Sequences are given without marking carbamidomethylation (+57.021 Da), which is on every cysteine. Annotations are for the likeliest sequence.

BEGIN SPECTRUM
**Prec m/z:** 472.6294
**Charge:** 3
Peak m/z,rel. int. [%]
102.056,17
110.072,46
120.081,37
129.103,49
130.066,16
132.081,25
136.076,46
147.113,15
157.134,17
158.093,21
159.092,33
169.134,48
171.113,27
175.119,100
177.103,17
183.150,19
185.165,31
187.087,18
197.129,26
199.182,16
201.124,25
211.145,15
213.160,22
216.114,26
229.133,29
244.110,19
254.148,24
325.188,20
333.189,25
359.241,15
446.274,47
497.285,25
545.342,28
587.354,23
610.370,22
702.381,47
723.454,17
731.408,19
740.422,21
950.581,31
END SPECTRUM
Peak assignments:
147.113,y1
497.285,y5
610.370,y6
723.454,y7
950.581,y10
171.113,b2
129.103,y1-H2O
201.124,y2-NH3
110.072,imm. H
Possible peptides:
1. LGVPVGAVLLAAHAK, probable
Chemical formula: C66H114N18O16
Precursor mass error: +0.2 ppm
Intensity explained: 23%
Bond coverage: 6 of 14
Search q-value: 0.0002
Source protein: Tyrocidine synthase 3 (tycC7, A0ABY3ZDT2)
Protein positions: 55-69
Species: Streptomyces rimosus
Order not fixed by the main ion series: L1-G2, V3-V5, G6-V8, A11-A14

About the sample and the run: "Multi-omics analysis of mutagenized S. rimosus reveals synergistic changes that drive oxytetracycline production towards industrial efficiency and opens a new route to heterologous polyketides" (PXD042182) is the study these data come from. Organism: Streptomyces rimosus subsp. rimosus. The sample: material: cells. The protease used was trypsin. Mass spectrometer: Q Exactive HF. Note that fragments of known charge are reported as if singly charged.